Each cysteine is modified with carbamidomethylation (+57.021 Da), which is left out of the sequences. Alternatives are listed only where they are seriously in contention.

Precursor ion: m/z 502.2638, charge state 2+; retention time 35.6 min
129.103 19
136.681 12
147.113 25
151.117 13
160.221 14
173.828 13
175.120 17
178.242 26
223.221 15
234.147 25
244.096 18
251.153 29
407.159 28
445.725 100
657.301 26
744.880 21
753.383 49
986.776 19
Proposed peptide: IHDQYISK
Confidence in the match: 99%
Alternatives: none
Mods: none
Mass error: -0.4 ppm
Matched intensity: 68%
Backbone bonds with an ion: 5 of 7
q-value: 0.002
Protein's organism: Caenorhabditis elegans
Observed mass: 1002.513 Da
Residues whose order the peaks leave open: D3-Y5
Assignments: y7(2+) = 445.725, y6 = 753.383, b2 = 251.153, DQY internal = 407.159, b5 = 657.301, y1 = 147.113, y2 = 234.147, y1-H2O = 129.103, DQ internal = 244.096

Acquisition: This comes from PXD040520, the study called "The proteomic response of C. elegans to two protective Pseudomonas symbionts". Organism(s): Caenorhabditis elegans. Sample details: material: whole body; genotype: wild type; treatment: Pseudomonas lurida MYb11; time: 12 h post L4 (young adult); medium: peptone-free medium plates. Digestion of the proteins employed trypsin. The instrument in this experiment was Orbitrap Fusion Lumos; ions were fragmented by HCD.